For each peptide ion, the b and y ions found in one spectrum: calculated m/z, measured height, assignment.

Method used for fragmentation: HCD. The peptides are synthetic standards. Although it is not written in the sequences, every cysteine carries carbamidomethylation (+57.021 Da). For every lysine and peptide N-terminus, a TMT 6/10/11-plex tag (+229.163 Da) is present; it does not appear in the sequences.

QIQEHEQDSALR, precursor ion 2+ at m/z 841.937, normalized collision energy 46
(175.119 0.810) = y1|(288.203 0.100) = y2|(358.229 1.000) = b1|(359.240 0.150) = y3|(446.272 0.830) = y4|
(471.313 0.380) = b2|(497.761 0.090) = b6²⁺|(561.299 0.050) = y5|(599.371 0.410) = b3|(619.304 0.100) = b8²⁺|
(689.358 0.120) = y6|(728.414 0.430) = b4|(818.400 0.090) = y7|(865.473 0.130) = b5|(955.459 0.120) = y8

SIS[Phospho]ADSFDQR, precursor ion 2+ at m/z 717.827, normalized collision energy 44
(175.119 0.320) = y1|(303.178 1.000) = y2|(317.202 0.290) = b1|(418.204 0.020) = y3|(430.286 0.090) = b2|
(652.305 0.120) = y5

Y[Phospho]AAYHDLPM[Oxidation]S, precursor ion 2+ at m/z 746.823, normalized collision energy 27
(253.085 0.030) = y2|(350.138 1.000) = y3|(463.222 0.080) = y4|(473.200 0.020) = b1|(515.715 0.160) = b6²⁺|
(572.257 0.270) = b7²⁺|(615.274 0.010) = b3|(620.784 0.110) = b8²⁺|(694.301 0.280) = b9²⁺|(778.337 0.020) = b4|
(915.396 0.050) = b5|(1030.423 0.180) = b6|(1143.507 0.540) = b7

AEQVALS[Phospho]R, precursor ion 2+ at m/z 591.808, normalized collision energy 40
(175.119 0.260) = y1|(301.207 0.270) = b1|(430.250 0.420) = b2|(558.308 1.000) = b3|(657.377 0.610) = b4|
(728.414 0.470) = b5|(841.498 0.040) = b6

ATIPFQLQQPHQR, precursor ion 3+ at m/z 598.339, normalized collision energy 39
(175.119 0.090) = y1|(220.622 0.020) = y3²⁺|(269.148 0.040) = y4²⁺|(301.207 0.060) = b1|(303.178 0.080) = y2|
(402.255 0.320) = b2|(440.236 0.070) = y3|(515.339 1.000) = b3|(537.289 0.390) = y4|(612.392 0.020) = b4|
(665.348 0.100) = y5|(759.460 0.150) = b5|(793.406 0.120) = y6|(887.519 0.080) = b6|(906.490 0.090) = y7|
(1000.603 0.010) = b7|(1034.549 0.030) = y8

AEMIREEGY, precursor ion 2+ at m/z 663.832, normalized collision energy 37
(182.081 0.296) = y1|(239.103 0.222) = y2|(301.207 0.222) = b1|(415.741 0.259) = b5²⁺|(430.250 0.574) = b2|
(480.263 0.130) = b6²⁺|(544.784 0.352) = b7²⁺|(561.290 1.000) = b3|(573.295 0.093) = b8²⁺|(653.289 0.130) = y5|
(674.374 0.519) = b4|(766.373 0.111) = y6|(897.413 0.389) = y7|(1026.456 0.296) = y8

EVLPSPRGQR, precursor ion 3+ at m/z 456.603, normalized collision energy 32
(175.119 0.210) = y1|(307.180 0.090) = y5²⁺|(359.213 0.220) = b1|(360.199 0.100) = y3|(399.222 0.130) = y7²⁺|
(455.764 0.130) = y8²⁺|(458.281 0.900) = b2|(504.806 0.050) = b7²⁺|(505.299 0.260) = y9²⁺|(533.316 0.030) = b8²⁺|
(571.365 1.000) = b3|(597.346 0.290) = b9²⁺|(613.353 0.020) = y5|(755.450 0.160) = b5|(797.438 0.160) = y7|
(910.522 0.020) = y8

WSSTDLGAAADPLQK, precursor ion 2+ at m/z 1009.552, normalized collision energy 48
(376.276 0.910) = y1|(416.250 0.890) = b1|(503.282 0.420) = b2|(504.334 0.410) = y2|(590.314 0.240) = b3|
(617.418 0.110) = y3|(664.375 0.050) = y11²⁺|(691.361 0.120) = b4|(714.471 0.490) = y4|(806.388 1.000) = b5|
(919.472 0.090) = b6|(976.494 0.210) = b7|(1047.531 0.080) = b8|(1118.568 0.030) = b9

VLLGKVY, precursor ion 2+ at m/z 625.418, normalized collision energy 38
(329.239 1.000) = b1|(442.323 0.690) = b2|(485.347 0.590) = b5²⁺|(534.881 0.430) = b6²⁺|(555.407 0.400) = b3|
(612.428 0.140) = b4|(638.407 0.100) = y3|(695.429 0.590) = y4|(808.513 0.390) = y5|(921.597 0.650) = y6

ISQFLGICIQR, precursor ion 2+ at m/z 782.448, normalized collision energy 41
(175.119 0.890) = y1|(303.178 0.150) = y2|(343.254 0.650) = b1|(416.262 0.120) = y3|(430.286 0.350) = b2|
(558.345 0.680) = b3|(576.292 0.180) = y4|(611.324 0.020) = y10²⁺|(689.376 0.070) = y5|(705.413 0.720) = b4|
(746.398 0.310) = y6|(818.497 0.370) = b5|(859.482 0.240) = y7|(875.519 1.000) = b6|(988.603 0.270) = b7|
(1006.550 0.250) = y8|(1134.609 0.150) = y9|(1148.634 0.140) = b8|(1221.641 0.620) = y10|(1261.718 0.020) = b9